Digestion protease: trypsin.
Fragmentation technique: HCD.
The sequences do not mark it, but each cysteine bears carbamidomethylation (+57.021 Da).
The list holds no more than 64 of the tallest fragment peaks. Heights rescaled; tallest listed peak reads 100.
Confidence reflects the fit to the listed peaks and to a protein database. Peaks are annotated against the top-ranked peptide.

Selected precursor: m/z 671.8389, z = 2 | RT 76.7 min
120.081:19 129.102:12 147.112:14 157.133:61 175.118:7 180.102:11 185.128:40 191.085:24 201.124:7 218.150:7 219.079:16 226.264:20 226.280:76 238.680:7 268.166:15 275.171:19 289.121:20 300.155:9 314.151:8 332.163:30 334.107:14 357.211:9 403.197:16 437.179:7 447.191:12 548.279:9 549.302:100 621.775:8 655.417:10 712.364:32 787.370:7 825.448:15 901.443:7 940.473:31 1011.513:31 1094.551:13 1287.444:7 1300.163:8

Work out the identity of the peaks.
{"imm(F)": 120.08, "y1-H2O": 129.10, "y1": 147.11, "a2": 157.13, "b2": 185.13, "internal M[+15.9949]A-CO": 191.09, "y2-NH3": 201.12, "y2": 218.15, "internal M[+15.9949]A": 219.08, "b3-CH4SO": 268.17, "internal ADL": 300.16, "b3-H2O": 314.15, "b3": 332.16, "internal M[+15.9949]AD": 334.11, "b4": 403.20, "internal IM[+15.9949]AD": 447.19, "y5": 549.30, "y6": 712.36, "y7": 825.45, "y8": 940.47, "y9": 1011.51, "y10-CH4SO": 1094.55}

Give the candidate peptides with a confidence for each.
AIM[+15.9949]ADLYPSFAK
Reliability: secure, 99%

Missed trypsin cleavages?
Zero missed sites.